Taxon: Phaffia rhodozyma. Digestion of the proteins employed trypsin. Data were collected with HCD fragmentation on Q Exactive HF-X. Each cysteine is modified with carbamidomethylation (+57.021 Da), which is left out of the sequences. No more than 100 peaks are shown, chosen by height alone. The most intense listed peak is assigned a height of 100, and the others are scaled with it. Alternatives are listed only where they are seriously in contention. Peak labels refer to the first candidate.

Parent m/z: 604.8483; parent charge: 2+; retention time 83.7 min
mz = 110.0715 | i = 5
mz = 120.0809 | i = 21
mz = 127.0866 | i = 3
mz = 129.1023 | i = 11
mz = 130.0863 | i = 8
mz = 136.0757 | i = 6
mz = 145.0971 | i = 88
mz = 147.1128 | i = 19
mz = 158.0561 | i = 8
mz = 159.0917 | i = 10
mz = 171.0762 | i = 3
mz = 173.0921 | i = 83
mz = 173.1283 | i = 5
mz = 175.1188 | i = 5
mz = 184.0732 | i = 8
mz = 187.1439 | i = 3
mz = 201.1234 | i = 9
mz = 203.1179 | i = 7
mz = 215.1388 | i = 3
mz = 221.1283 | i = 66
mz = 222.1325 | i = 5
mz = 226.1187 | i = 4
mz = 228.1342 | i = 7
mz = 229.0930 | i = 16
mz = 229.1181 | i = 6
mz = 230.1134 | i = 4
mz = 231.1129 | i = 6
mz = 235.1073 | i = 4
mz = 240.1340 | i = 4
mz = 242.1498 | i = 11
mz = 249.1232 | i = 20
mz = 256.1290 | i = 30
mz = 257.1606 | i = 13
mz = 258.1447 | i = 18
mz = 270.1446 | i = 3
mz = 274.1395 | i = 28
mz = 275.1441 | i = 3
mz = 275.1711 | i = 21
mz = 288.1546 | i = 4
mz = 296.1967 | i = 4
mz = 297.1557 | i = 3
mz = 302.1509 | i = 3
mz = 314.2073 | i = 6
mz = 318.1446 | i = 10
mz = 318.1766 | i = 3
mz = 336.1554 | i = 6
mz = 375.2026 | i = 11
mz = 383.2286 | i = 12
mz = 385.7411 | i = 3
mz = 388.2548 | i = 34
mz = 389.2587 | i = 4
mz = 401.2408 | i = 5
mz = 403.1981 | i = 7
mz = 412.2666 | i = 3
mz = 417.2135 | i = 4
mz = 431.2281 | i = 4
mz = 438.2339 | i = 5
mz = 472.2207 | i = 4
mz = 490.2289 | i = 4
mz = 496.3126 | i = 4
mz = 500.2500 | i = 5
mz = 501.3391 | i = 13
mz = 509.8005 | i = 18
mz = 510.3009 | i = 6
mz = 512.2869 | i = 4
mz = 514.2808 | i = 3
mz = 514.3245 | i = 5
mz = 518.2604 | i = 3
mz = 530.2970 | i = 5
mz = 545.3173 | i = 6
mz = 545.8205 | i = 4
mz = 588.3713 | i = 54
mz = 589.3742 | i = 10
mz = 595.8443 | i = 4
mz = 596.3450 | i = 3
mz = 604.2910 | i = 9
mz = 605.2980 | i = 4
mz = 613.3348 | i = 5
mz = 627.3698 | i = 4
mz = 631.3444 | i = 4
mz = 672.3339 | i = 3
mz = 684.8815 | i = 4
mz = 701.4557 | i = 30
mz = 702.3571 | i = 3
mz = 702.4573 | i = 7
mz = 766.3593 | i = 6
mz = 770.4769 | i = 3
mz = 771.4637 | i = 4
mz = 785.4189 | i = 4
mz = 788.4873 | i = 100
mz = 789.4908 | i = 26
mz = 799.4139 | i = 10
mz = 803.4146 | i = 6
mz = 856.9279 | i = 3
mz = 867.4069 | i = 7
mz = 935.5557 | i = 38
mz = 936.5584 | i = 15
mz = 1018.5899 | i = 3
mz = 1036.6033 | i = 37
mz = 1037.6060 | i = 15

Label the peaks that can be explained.
* 147.1128 = y1 +K
* 275.1711 = y2 +Q
* 388.2548 = y3 +L
* 501.3391 = y4 +I
* 588.3713 = y5 +S
* 701.4557 = y6 +I
* 788.4873 = y7 +S
* 935.5557 = y8 +F
* 1036.6033 = y9 +T
* 173.0921 = b2 +TA
* 274.1395 = b3 +T
* 129.1023 = y1-H2O
* 130.0863 = y1-NH3
* 257.1606 = y2-H2O
* 258.1447 = y2-NH3
* 770.4769 = y7-H2O
* 771.4637 = y7-NH3
* 385.7411 = y7-H2O++
* 1018.5899 = y9-H2O
* 509.8005 = y9-H2O++
* 545.3173 = y10-H2O++
* 256.1290 = b3-H2O
* 403.1981 = b4-H2O
* 490.2289 = b5-H2O
* 145.0971 = a2
* 595.8443 = prec-H2O++
* 173.1283 = int(SI-CO)
* 201.1234 = int(SI)
* 221.1283 = int(TF-CO)
* 231.1129 = int(TF-H2O)
* 235.1073 = int(FS)
* 242.1498 = int(LQ)
* 249.1232 = int(TF)
* 270.1446 = int(SIS-H2O)
* 288.1546 = int(SIS)
* 296.1967 = int(ISI-H2O)
* 314.2073 = int(ISI)
* 318.1446 = int(TFS-H2O)
* 336.1554 = int(TFS)
* 401.2408 = int(SISI)
* 120.0809 = immonium F
* 222.1325 = int(TF-CO) isotope
* 275.1441 = b3 isotope
* 389.2587 = y3 isotope
* 510.3009 = y9-H2O++ isotope
* 545.8205 = y10-H2O++ isotope
* 589.3742 = y5 isotope
* 596.3450 = prec-H2O++ isotope
* 702.4573 = y6 isotope
* 789.4908 = y7 isotope
* 936.5584 = y8 isotope
* 1037.6060 = y9 isotope

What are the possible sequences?
TATFSISILQK - very high, 99%

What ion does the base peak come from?
The peak at m/z 788.4873 is assigned to y7, which represents the last 7 residues (SISILQK), charge 1+.

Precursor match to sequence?
m/z calculated: 604.8479. Resulting error: +0.7 ppm.